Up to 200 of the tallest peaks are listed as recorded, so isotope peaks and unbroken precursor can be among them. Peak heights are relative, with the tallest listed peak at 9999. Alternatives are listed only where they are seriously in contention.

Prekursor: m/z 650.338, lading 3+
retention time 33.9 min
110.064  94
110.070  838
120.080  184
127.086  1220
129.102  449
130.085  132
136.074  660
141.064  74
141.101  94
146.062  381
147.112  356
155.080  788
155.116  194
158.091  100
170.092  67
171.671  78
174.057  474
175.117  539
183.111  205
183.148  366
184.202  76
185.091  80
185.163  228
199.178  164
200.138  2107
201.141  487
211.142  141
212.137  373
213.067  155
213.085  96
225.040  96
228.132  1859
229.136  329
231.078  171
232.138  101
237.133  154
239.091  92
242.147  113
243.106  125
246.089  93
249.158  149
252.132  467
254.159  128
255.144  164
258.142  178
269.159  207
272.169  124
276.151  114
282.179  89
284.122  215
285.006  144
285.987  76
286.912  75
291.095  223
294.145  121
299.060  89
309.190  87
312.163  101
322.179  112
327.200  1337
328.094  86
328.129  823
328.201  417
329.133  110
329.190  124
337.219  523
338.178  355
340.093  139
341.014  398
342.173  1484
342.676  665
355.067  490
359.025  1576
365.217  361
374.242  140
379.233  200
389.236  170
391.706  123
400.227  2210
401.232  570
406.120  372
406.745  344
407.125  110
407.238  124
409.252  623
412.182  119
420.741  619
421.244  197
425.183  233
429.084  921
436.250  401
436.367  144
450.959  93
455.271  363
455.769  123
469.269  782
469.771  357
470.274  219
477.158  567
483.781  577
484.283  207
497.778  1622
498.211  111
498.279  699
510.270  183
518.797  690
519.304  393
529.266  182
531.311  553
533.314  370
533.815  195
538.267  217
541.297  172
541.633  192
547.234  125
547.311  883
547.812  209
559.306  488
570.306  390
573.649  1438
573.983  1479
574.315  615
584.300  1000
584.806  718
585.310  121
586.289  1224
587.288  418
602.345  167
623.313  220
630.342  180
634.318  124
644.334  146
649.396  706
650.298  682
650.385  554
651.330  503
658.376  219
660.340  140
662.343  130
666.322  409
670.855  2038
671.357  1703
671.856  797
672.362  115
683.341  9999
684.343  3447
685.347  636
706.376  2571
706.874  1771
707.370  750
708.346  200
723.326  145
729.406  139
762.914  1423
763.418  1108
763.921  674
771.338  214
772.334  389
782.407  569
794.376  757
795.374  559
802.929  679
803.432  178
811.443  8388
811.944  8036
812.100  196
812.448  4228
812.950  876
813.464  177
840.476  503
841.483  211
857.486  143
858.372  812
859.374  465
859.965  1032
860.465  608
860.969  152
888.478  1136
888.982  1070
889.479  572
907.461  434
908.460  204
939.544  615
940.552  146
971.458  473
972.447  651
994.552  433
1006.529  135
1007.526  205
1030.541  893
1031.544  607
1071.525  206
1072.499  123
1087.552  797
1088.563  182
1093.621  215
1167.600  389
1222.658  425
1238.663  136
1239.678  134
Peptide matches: {"[Acetyl]-MGPPLAPRPAHVPGEAGPR": "99%"}
Mods: acetylation on the N-terminus
Formula: C86H137N27O23S
Theoretical neutral mass: 1948.0101 Da
Backbone bonds with an ion: 16 of 18
Taxon: Homo sapiens
Order taken from the database: P7-R8, P9-A10
Assignments:
175.117: y1+
272.169: y2+
329.190: y3+
400.227: y4+
529.266: y5+
586.289: y6+
683.341: y7+
342.173: y7++
782.407: y8+
391.706: y8++
1087.552: y11+
670.855: y13++
706.376: y14++
762.914: y15++
811.443: y16++
541.297: y16+++
859.965: y17++
573.649: y17+++
888.478: y18++
174.057: b1+
231.078: b2+
328.129: b3+
425.183: b4+
538.267: b5+
1030.541: b10+
1167.600: b11+
584.300: b11++
158.091: y1-NH3+
254.159: y2-H2O+
255.144: y2-NH3+
312.163: y3-NH3+
662.343: y13-NH3++
802.929: y16-NH3++
213.067: b2-H2O+
146.062: a1+
510.270: a5+
644.334: precursor-H2O+++
127.086: GP-CO internal
155.080: GP internal
183.148: PL-CO internal
211.142: PL internal
237.133: HV internal
252.132: GPP internal
282.179: PLA internal
284.122: PGE internal
365.217: GPPL internal
379.233: PPLA internal
412.182: PGEAG internal
559.306: PRPAH internal
658.376: PRPAHV internal
110.070: immonium H
329.133: b3+ 13C
342.676: y7++ 13C
401.232: y4+ 13C
541.633: y16+++ 13C
573.983: y17+++ 13C
574.315: y17+++ 13C2
584.806: b11++ 13C
585.310: b11++ 13C2
587.288: y6+ 13C
671.357: y13++ 13C
671.856: y13++ 13C2
672.362: y13++ 13C3
684.343: y7+ 13C
685.347: y7+ 13C2
706.874: y14++ 13C
707.370: y14++ 13C2
763.418: y15++ 13C
763.921: y15++ 13C2
803.432: y16-NH3++ 13C
811.944: y16++ 13C
812.448: y16++ 13C2
812.950: y16++ 13C3
860.465: y17++ 13C
860.969: y17++ 13C2
888.982: y18++ 13C
889.479: y18++ 13C2
1031.544: b10+ 13C
1088.563: y11+ 13C

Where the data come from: Sample: Homo sapiens. Proteolytic enzyme: trypsin. Peptides were fragmented with HCD.